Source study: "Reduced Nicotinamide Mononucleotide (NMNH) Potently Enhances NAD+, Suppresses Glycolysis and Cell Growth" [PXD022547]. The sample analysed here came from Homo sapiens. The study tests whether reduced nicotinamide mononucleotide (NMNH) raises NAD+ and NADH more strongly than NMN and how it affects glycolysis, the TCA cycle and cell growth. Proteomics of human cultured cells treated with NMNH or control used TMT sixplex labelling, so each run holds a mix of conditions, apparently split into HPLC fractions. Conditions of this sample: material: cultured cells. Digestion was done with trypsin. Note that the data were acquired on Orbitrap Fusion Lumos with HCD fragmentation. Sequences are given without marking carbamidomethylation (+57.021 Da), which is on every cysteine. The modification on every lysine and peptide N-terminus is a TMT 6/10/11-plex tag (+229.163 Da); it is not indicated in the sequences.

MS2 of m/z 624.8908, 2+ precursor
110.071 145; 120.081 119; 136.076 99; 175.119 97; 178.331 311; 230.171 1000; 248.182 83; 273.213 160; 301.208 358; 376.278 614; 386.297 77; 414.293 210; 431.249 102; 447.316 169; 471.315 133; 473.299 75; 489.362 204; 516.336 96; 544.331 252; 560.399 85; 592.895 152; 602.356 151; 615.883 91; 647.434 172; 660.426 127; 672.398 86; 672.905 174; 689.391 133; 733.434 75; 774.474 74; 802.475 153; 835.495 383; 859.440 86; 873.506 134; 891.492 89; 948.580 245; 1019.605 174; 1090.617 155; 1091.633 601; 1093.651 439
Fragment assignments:
y1+	376.278
y2+	447.316
y3+	560.399
y4+	647.434
y6+	835.495
y7+	948.580
b1+	301.208
b2+	414.293
b3+	471.315
b4+	602.356
b5+	689.391
b6+	802.475
b7+	873.506
a1+	273.213
a2+	386.297
a6+	774.474
prec-H2O++	615.883
cleaved tag	230.171
Rank 1: AIGMSLAK - 0.99
Precursor mass error: -0.5 ppm
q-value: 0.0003
Source protein: Methylglutaconyl-CoA hydratase, mitochondrial (AUH, Q13825)
Residues: 227-234
Observed mass: 1247.767 Da
Stretches of unproven order: none